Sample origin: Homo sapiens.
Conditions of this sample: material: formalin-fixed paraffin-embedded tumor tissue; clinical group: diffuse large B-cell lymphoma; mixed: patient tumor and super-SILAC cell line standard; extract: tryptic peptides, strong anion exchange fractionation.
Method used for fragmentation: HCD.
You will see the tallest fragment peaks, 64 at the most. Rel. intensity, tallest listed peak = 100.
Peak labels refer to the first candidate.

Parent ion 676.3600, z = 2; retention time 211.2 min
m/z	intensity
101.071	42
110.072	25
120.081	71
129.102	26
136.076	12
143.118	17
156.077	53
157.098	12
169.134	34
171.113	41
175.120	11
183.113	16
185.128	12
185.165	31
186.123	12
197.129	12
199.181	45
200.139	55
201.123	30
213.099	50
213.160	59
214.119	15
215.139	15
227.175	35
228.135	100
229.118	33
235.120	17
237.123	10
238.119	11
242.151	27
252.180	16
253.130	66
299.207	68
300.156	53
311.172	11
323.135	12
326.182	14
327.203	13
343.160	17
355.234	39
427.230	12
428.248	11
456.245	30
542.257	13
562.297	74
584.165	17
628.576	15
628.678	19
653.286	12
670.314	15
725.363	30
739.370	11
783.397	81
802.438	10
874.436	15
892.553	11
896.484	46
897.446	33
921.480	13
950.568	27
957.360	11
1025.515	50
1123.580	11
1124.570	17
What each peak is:
- 101.071: imm Q
- 110.072: imm H
- 143.118: a2
- 156.077: y1
- 171.113: b2
- 200.139: a3
- 213.099: y2
- 214.119: int(GGV)
- 228.135: b3
- 299.207: a4
- 326.182: y3
- 327.203: b4
- 343.160: int(GGVE)
- 355.234: int(LLQ)
- 427.230: y4
- 428.248: a5
- 456.245: b5
- 542.257: y5
- 653.286: y6-NH3
- 670.314: y6
- 783.397: y7
- 896.484: y8
Proposed sequence: LGGVELLQDTLGH, probable, 90%
PTMs: none
Calculated monoisotopic mass: 1350.7143 Da
Mass error: -6.6 ppm
Matched intensity: 42%
Species: Homo sapiens